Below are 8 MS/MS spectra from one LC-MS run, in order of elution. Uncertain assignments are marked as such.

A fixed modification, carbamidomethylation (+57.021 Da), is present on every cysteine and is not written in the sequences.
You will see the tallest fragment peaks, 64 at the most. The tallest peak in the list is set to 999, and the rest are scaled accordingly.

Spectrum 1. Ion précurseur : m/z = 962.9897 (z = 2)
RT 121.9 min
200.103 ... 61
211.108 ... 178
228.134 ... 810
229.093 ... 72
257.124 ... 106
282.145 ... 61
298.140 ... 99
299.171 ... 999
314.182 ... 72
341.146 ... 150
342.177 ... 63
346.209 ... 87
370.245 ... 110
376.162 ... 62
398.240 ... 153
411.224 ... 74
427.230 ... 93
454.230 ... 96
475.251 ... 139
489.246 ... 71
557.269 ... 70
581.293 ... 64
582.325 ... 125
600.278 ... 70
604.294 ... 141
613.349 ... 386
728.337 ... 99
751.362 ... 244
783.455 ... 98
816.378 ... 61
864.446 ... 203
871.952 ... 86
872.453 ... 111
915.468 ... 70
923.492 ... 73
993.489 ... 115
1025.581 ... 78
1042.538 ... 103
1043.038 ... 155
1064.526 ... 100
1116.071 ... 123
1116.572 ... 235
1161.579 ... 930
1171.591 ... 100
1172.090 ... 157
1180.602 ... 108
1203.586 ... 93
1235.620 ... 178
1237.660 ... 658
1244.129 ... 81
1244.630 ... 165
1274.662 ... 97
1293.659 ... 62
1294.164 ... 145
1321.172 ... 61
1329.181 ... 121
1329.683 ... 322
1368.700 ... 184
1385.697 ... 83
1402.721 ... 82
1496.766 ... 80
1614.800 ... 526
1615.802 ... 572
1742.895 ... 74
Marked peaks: y11 (1237.660), y5 (613.349), y12 (1368.700), y7 (783.455), y13 (1496.766), y9 (1025.581), b5 (557.269)
Best candidate: VSNQQMPDLEGLPPMLR, probability 0.90
Probably mixed in: VQAVQQFGGNIKPDQLPAELFEEQAK (3+, m/z 962.17): b2 (228.134), b3 (299.171), y3 (346.209), b4 (398.240), y4 (475.251), y5 (604.294), y6 (751.362), y7 (864.446), b9 (915.468), y8 (993.489), y9 (1064.526), y10 (1161.579), y11 (1274.662), y12 (1402.721), y14 (1614.800), y15 (1742.895)

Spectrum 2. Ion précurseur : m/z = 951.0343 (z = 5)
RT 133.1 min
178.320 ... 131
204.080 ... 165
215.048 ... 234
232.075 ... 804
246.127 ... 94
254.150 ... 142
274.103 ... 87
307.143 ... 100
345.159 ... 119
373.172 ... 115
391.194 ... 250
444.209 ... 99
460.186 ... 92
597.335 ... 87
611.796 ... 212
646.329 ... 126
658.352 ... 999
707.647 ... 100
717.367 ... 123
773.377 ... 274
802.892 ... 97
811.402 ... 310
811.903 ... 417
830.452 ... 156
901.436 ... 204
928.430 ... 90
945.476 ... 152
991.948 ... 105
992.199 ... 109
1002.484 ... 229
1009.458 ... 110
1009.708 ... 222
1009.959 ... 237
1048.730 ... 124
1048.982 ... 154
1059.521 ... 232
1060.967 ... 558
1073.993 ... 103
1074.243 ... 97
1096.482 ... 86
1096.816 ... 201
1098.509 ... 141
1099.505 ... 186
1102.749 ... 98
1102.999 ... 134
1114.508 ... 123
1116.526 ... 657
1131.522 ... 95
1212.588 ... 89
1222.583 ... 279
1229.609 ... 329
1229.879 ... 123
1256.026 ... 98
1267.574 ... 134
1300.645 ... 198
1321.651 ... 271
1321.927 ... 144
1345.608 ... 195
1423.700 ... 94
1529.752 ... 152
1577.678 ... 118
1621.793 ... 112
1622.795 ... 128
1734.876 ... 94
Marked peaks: b2 (232.075), y16++ (1060.967), y26+++ iso1 (1096.816), y33+++ (1345.608), a2 (204.080), y32+++ (1321.927), y31+++ (1267.574), y8 (1114.508), y30+++ (1229.879), b3 (345.159), y12 (1577.678), int. DTGV (373.172), y16+++ (707.647), y2 (307.143), y19++ (1256.026), b4 (460.186), y7 (928.430), int. DTG (274.103), y26+++ (1096.482)
Best candidate: ACIDTGVAYLDTAIHEEPGKVCETPPWYGNYEWNHLQECK, probability 0.90
Probably mixed in: NRFDIALDNYVTQAINTQDPGISER (3+, m/z 950.81): y3 (391.194), b5 (646.329), y6 (658.352), b6 (717.367), y7 (773.377), b7 (830.452), y8 (901.436), b8 (945.476), y9 (1002.484), b9 (1059.521), y10 (1116.526), b10 (1222.583), y11 (1229.609), y12 (1300.645), b11 (1321.651), y14 (1529.752), b14 (1621.793), b15 (1734.876)

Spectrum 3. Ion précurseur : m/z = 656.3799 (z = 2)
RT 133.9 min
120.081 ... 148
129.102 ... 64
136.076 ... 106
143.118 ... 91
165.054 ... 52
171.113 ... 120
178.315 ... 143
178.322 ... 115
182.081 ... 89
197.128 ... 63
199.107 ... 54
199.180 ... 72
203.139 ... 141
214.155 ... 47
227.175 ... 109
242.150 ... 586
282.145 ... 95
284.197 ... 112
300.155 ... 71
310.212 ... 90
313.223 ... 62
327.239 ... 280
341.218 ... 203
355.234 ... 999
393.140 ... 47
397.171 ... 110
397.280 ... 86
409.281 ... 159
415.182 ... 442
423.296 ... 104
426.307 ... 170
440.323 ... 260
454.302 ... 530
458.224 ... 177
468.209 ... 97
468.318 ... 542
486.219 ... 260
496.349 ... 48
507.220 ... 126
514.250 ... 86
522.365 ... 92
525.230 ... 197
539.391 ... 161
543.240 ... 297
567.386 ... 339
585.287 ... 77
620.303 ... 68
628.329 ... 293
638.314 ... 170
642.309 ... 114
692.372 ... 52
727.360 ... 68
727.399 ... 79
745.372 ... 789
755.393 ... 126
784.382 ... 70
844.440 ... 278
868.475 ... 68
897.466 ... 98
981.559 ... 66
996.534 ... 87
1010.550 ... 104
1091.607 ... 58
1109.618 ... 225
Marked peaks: b4 (355.234), y8 (745.372), b3 (242.150), b5 (468.318), int. PTTD (415.182), b6 (567.386), int. PTTDAG (543.240), a4 (327.239), y9 (844.440), a5 (440.323), int. PTTDA (486.219), b12 (1109.618), a6 (539.391), y2 (203.139), int. GIL (284.197), int. LIVP (423.296), int. PTT-H2O (282.145), int. IVP (310.212), int. GILI (397.280), int. PTT (300.155), y8-H2O (727.360), b10 (981.559), b12-H2O (1091.607), a3 (214.155)
Best candidate: AGILIVPTTDAGLA, probability 0.90

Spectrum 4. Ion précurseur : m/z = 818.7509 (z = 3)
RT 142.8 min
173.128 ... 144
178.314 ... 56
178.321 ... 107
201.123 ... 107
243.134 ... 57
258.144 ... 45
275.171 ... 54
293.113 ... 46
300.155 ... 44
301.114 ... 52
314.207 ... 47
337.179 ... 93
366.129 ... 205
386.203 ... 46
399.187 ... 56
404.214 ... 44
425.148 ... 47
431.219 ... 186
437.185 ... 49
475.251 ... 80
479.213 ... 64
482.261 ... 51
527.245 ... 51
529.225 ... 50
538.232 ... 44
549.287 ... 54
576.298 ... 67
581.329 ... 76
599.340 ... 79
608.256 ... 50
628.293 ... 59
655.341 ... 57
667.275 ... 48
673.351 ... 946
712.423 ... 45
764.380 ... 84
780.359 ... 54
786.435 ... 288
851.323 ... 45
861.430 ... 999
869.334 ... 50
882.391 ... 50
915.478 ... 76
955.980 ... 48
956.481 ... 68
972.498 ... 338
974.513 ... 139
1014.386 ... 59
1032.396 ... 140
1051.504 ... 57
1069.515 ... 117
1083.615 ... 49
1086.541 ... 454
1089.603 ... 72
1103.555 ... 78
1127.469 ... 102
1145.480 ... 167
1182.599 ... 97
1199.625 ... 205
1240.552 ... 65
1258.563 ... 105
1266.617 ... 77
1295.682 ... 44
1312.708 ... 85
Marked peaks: y8 (861.430), y8++ (431.219), a2 (173.128), y9 (974.513), b2 (201.123), y7 (764.380), b6 (599.340), y10 (1103.555), y11 (1266.617), b6-H2O (581.329), int. PSQSEV (628.293), y5 (549.287), b5-H2O (482.261), int. PSQSE (529.225), b3 (314.207), b7 (712.423), int. LEG (300.155)
Best candidate: SILEGVLLDTM[Oxidation]YEIPSQSEVSK, probability 0.90
Probably mixed in: SDYLETCYLLLNGELPTAEQK (3+, m/z 819.73): y2 (275.171), b3 (366.129), y3 (404.214), y4 (475.251), b4 (479.213), y5 (576.298), b5 (608.256), y6 (673.351), y7 (786.435), b7 (869.334), y8 (915.478), y9 (972.498), b8 (1032.396), y10 (1086.541), b9 (1145.480), y11 (1199.625), b10 (1258.563), y12 (1312.708)

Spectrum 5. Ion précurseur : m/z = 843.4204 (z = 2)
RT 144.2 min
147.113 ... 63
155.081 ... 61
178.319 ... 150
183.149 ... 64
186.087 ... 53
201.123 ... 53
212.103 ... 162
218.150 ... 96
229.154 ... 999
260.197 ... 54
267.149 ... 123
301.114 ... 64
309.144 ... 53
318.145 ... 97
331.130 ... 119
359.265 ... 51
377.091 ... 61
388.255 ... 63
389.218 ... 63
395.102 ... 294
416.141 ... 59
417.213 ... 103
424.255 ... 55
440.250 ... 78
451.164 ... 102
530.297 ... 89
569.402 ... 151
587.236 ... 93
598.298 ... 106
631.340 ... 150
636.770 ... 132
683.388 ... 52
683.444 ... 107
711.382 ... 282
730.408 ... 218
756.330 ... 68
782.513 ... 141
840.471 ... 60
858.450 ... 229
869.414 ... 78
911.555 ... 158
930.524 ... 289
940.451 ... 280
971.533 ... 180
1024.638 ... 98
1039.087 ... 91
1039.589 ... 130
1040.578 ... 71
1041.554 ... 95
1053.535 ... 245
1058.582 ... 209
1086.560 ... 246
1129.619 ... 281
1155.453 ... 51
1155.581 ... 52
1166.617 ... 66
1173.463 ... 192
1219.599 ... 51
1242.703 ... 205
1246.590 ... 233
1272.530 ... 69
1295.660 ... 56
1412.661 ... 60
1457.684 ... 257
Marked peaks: y2 (229.154), b6 (711.382), b12 (1457.684), b9 (1086.560), b10 (1246.590), b7 (858.450), b8 (971.533), b5 (598.298), y4 (440.250), a6 (683.388)
Best candidate: FALEHLFIDCPNPI, probability 0.75; FALEHIFIDCPNPI, probability 0.25

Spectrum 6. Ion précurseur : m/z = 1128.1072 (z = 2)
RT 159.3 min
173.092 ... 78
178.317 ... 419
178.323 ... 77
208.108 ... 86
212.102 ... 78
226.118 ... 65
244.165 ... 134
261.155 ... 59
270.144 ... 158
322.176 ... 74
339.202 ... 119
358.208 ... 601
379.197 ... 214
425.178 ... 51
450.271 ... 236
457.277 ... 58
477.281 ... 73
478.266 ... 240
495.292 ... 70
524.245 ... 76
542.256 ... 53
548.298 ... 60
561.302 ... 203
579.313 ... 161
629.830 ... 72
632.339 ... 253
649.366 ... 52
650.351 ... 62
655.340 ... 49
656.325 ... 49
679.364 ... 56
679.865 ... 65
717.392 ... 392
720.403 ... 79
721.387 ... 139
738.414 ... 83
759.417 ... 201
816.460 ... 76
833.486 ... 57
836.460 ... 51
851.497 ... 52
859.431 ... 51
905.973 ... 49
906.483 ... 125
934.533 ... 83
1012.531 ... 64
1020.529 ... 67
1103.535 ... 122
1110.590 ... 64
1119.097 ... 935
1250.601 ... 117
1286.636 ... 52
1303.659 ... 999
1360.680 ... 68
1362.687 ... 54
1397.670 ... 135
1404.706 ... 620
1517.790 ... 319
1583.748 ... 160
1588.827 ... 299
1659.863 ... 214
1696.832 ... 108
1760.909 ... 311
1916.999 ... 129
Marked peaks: y11 (1303.659), precursor-H2O++ (1119.097), y12 (1404.706), y13 (1517.790), y16 (1760.909), y14 (1588.827), b5-NH3 (478.266), y15 (1659.863), b4-NH3 (379.197), y7 (759.417), b6-NH3 (579.313), b8-NH3 (721.387), y18 (1916.999), y8 (906.483), b3 (339.202), b2-H2O (208.108), b8 (738.414), b10-H2O (934.533), b8-H2O (720.403), int. TA (173.092), b3-NH3 (322.176), b5-H2O (477.281), b5 (495.292), y9 (1020.529), b2 (226.118), b7-NH3 (650.351), b9-H2O (833.486), y11-NH3 (1286.636), b9 (851.497), b7-H2O (649.366)
Best candidate: QPIGVTAAITPWNFPAAMITR, probability 0.99

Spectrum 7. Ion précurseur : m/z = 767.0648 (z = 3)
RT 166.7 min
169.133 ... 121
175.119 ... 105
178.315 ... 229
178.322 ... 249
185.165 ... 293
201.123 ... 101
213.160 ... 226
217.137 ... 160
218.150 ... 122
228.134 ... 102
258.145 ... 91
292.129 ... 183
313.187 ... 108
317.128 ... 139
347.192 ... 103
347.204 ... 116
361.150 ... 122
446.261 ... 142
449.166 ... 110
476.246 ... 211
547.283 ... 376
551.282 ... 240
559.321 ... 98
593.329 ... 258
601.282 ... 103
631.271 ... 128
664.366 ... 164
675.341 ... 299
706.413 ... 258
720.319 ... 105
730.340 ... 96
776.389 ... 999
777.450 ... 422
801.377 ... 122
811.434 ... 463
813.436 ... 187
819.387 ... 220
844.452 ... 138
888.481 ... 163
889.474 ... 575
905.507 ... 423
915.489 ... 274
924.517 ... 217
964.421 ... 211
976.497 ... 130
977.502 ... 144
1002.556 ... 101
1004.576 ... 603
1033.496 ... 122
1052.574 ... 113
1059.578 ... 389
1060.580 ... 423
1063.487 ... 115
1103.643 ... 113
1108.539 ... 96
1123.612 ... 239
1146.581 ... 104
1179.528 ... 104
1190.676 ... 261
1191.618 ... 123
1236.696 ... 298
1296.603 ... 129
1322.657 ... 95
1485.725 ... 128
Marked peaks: y6 (811.434), y10 (1236.696), y4 (551.282), y9 (1123.612), y7 (924.517), b9 (964.421), int. GSF (292.129), y5 (664.366), a2 (217.137), b10 (1063.487), y8 (1052.574), int. LAQ (313.187), y2-NH3 (258.145)
Best candidate: IMDGSFANQVLAQIFLFEQK, probability 0.90
Probably mixed in: IVTDNGIVYMMGLLTQAEATR (3+, m/z 766.06): y1 (175.119), b2 (213.160), y3 (347.204), y4 (476.246), y5 (547.283), y6 (675.341), y7 (776.389), y8 (889.474), y9 (1002.556), y10 (1059.578)

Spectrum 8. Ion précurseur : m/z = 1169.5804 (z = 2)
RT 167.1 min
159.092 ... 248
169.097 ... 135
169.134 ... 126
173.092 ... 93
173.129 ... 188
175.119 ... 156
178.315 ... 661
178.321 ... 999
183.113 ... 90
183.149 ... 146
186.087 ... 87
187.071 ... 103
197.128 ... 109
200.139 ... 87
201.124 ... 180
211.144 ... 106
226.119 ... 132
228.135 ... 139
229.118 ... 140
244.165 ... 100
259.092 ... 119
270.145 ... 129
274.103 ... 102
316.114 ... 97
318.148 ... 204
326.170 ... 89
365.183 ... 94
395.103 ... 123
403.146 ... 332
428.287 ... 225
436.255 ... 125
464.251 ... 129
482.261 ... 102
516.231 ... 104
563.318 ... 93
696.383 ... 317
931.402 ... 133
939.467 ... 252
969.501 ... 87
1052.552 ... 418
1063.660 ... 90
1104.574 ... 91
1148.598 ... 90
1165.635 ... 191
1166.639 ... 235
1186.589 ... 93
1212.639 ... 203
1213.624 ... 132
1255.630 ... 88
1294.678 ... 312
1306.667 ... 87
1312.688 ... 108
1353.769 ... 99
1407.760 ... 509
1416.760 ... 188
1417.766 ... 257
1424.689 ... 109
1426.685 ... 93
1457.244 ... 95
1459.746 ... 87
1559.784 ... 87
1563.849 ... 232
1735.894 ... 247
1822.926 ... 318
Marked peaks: y12 (1407.760), y9 (1052.552), b4 (403.146), y17 (1822.926), y6 (696.383), y11 (1294.678), y8 (939.467), y16 (1735.894), y10 iso1 (1166.639), y14 (1563.849), y10 (1165.635), y1 (175.119), b10 (931.402), b5 (516.231), b3 (274.103), int. GEE (316.114)
Best candidate: SGEEISGDGVLEILQDGFGFLR, probability 0.99

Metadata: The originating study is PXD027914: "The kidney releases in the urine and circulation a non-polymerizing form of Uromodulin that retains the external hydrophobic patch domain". The enzyme used for digestion was trypsin. Fragment ions were generated by HCD.